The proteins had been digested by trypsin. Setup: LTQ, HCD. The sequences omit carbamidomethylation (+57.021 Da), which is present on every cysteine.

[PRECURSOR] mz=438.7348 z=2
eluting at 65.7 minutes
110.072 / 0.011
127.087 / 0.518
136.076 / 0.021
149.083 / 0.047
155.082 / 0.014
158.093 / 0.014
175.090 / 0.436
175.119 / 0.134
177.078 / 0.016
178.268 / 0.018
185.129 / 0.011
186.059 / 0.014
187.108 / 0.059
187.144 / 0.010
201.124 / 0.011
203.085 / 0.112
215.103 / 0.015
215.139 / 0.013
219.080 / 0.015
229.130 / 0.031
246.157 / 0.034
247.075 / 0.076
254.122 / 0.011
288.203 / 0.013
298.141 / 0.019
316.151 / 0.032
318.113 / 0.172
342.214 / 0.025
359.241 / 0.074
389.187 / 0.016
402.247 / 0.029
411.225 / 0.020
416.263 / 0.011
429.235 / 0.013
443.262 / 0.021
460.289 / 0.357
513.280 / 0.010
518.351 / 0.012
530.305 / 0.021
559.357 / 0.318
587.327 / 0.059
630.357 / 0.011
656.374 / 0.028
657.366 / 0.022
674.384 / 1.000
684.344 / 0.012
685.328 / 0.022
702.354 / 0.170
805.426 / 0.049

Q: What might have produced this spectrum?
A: AMDVTLAR
Confidence: 99%

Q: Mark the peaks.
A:
175.119  y1
246.157  y2
359.241  y3
460.289  y4
559.357  y5
674.384  y6
805.426  y7
203.085  b2
318.113  b3
702.354  b7
158.093  y1-NH3
229.130  y2-NH3
342.214  y3-NH3
443.262  y4-NH3
656.374  y6-H2O
684.344  b7-H2O
175.090  a2
185.129  LA internal
187.108  DV-CO internal
187.144  TL-CO internal
201.124  VT internal
215.103  DV internal
215.139  TL internal
219.080  MD-CO internal
247.075  MD internal
298.141  DVT-H2O internal
316.151  DVT internal
429.235  DVTL internal

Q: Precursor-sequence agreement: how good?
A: Calculated m/z 438.7340 implies an error of +1.8 ppm.

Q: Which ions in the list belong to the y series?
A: y1, y2, y3, y4, y5, y6 and y7.

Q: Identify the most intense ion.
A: m/z 674.384, ion y6, the last 6 residues (DVTLAR), charge 1+.

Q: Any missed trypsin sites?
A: Count: 0.